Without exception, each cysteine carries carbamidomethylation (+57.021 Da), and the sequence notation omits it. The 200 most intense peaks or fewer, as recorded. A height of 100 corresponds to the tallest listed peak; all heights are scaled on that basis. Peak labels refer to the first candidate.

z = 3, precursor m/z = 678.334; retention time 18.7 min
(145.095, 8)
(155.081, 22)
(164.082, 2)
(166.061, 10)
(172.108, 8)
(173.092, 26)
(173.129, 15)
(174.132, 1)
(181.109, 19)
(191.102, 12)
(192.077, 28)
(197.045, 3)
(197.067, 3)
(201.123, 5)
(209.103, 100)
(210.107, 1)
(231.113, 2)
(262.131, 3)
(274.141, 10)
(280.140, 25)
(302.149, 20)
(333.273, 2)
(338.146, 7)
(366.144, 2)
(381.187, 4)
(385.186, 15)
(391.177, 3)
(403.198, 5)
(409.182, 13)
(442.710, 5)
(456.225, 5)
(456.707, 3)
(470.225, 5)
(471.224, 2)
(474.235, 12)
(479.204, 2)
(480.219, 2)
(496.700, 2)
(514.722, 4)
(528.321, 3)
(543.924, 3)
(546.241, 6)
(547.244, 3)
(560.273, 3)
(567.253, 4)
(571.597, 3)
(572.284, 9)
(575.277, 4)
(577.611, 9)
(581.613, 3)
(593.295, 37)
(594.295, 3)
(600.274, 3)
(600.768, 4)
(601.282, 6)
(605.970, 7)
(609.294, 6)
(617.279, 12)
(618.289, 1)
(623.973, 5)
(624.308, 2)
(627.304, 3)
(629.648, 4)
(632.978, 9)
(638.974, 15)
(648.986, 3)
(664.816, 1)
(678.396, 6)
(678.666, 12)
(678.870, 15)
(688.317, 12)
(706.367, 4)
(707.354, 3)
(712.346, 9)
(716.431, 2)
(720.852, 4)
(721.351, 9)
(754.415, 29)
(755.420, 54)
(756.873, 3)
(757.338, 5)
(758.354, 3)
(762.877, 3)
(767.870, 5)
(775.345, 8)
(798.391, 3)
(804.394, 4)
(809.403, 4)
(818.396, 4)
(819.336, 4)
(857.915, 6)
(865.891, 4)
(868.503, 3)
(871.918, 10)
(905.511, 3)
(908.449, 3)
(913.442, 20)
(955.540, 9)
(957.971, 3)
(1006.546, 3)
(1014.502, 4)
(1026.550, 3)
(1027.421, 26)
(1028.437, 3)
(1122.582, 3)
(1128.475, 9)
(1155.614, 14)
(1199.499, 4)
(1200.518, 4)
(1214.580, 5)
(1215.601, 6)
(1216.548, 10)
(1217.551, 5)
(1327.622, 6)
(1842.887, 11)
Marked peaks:
y2 191.102
y6 593.295
y7 706.367
y9 905.511
y10 1006.546
b2 209.103
b3 280.140
b4 409.182
b5 546.241
b6 617.279
b7 688.317
b8 775.345
b9^2+ 456.707
b10 1027.421
b11 1128.475
b12 1199.499
b13 1327.622
b14^2+ 720.852
b18 1842.887
y2-H2O 173.092
y3-H2O 274.141
y6-H2O 575.277
y13-NH3^2+ 664.816
y16-NH3^2+ 804.394
b3-H2O 262.131
b4-H2O 391.177
b8-H2O 757.338
b14-NH3^2+ 712.346
b18-NH3^2+ 913.442
a2 181.109
a4 381.187
int(PG) 155.081
int(PGF) 302.149
int(HAE) 338.146
int(PGFT) 403.198
int(PGFTA) 474.235
b2 M+1 210.107
b5 M+1 547.244
y6 M+1 594.295
Putative peptide: AHAEHAASHDTAKLPGFTAT - high
Calculated mass: 2031.9763 Da; Share of listed intensity explained: 49%; Cleavages seen: 14 of 19; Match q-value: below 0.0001; Observed mass: 2031.980 Da; Peptide ends: one end was not made by the enzyme

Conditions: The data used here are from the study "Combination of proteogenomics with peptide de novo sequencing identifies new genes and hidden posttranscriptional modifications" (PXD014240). The sample under study is from Sordaria macrospora. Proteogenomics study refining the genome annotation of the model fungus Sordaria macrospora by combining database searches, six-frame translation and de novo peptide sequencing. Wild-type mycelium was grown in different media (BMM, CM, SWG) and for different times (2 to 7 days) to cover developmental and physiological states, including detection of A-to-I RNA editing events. Sample conditions: strain: R19027 (wild type); genotype: wild type; genome: PRJNA391581; material: mycelium; time: 7 days; medium: BMM liquid medium; method: trypsin digestion, pH 8. The digesting enzyme was trypsin.